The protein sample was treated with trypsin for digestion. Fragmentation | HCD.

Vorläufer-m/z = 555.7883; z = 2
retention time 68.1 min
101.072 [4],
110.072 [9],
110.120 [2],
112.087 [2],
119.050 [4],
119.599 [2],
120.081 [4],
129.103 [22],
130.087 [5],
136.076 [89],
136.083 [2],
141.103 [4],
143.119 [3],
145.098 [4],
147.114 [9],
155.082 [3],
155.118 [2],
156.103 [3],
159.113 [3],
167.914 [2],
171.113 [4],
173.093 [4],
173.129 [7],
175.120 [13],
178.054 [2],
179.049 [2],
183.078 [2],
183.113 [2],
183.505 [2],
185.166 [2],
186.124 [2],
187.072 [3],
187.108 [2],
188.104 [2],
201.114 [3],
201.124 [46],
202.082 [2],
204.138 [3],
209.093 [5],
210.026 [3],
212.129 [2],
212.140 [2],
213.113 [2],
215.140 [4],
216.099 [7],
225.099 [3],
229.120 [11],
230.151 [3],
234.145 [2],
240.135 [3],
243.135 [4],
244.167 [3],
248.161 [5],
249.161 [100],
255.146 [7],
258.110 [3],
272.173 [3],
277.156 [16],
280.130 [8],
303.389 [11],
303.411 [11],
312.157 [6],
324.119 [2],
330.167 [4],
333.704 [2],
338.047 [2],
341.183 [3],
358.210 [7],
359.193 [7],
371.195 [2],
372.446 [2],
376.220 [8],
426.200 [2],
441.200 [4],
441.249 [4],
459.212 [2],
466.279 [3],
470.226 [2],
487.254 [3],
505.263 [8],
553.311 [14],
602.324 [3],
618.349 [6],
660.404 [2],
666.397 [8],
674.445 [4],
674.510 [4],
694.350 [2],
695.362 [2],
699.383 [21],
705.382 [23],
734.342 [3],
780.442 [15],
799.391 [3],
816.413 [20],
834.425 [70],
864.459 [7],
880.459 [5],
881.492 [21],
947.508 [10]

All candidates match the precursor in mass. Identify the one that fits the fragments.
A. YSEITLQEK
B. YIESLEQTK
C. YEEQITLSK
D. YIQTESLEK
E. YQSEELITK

YIESLEQTK, option B. Match counts for b and y ions: 3 for A, 9 for B, 3 for C, 4 for D and 3 for E.

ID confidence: secure
Peak assignments:
mz,ion
101.07,imm Q
129.10,y1-H2O+
130.09,y1-NH3+
136.08,imm Y
147.11,y1+
173.13,int. SL-CO
183.11,int. SL-H2O
201.12,int. SL
215.14,int. IE-CO
230.15,y2-H2O+
243.14,int. IE
248.16,y2+
249.16,a2+
258.11,int. EQ
277.16,b2+
312.16,int. IES-H2O
330.17,int. IES
358.21,y3-H2O+
359.19,y3-NH3+
371.20,int. LEQ
376.22,y3+
459.21,int. ESLE
487.25,y4-H2O+
505.26,y4+
618.35,y5+
705.38,y6+
816.41,y7-H2O+
834.43,y7+
947.51,y8+